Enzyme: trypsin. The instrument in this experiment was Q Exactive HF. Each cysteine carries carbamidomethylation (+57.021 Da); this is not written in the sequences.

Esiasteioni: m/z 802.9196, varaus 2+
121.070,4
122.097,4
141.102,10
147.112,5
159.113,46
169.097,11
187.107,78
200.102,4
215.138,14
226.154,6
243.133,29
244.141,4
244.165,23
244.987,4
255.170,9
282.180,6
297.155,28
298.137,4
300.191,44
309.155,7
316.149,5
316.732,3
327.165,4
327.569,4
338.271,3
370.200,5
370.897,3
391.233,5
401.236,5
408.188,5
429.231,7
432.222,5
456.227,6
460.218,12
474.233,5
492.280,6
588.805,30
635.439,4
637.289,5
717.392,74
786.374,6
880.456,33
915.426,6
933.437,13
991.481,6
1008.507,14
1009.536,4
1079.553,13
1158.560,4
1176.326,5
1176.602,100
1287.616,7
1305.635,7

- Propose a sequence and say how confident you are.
  SVLEPAQYPQTFPK [0.99]

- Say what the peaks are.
  147.112 [y1], 159.113 [a2], 169.097 [b2-H2O], 187.107 [b2], 200.102 [internal AQ], 215.138 [internal LE-CO], 226.154 [y2-H2O], 243.133 [internal LE], 244.165 [y2], 282.180 [b3-H2O], 297.155 [internal PAQ], 298.137 [internal EPA], 300.191 [b3], 309.155 [internal PQT-H2O], 327.165 [internal PQT], 391.233 [y3], 401.236 [a4], 429.231 [b4], 432.222 [y7-NH3++], 460.218 [internal PAQY], 474.233 [internal PQTF], 492.280 [y4], 588.805 [y10++], 717.392 [y6], 880.456 [y7], 991.481 [y8-NH3], 1008.507 [y8], 1079.553 [y9], 1176.602 [y10], 1305.635 [y11]